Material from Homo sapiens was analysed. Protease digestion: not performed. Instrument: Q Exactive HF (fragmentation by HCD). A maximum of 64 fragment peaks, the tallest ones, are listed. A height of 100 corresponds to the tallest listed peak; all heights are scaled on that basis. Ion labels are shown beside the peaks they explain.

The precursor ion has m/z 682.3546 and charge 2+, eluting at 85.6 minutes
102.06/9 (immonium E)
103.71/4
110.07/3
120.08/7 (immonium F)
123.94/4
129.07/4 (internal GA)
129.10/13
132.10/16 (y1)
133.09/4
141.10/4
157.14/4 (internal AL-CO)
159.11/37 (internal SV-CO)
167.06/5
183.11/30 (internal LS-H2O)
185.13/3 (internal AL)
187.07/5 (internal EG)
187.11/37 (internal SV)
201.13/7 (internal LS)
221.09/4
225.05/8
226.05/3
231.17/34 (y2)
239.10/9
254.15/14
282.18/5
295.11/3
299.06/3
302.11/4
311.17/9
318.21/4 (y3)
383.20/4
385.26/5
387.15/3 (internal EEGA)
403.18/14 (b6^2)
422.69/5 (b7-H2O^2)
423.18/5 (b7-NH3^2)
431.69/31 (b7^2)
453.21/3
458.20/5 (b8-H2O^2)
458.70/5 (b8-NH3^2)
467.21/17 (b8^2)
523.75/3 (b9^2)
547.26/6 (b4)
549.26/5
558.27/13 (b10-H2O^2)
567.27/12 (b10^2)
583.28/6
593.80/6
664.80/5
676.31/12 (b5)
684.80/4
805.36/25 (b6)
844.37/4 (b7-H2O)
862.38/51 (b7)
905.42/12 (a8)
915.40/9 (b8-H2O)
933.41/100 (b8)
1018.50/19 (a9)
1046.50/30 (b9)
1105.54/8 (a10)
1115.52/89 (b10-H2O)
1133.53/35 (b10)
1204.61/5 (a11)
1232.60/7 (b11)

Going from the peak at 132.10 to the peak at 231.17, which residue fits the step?
Measured gap 99.07 versus residue mass 99.07: a match to valine (V).

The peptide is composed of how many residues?
The peptide has 12 residues.

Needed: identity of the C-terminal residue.
L/I, leucine or isoleucine.

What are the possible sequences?
  REFNEEGALSVL, very high, 99%

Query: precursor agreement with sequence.
The calculated m/z is 682.3462, so the error is +12.2 ppm.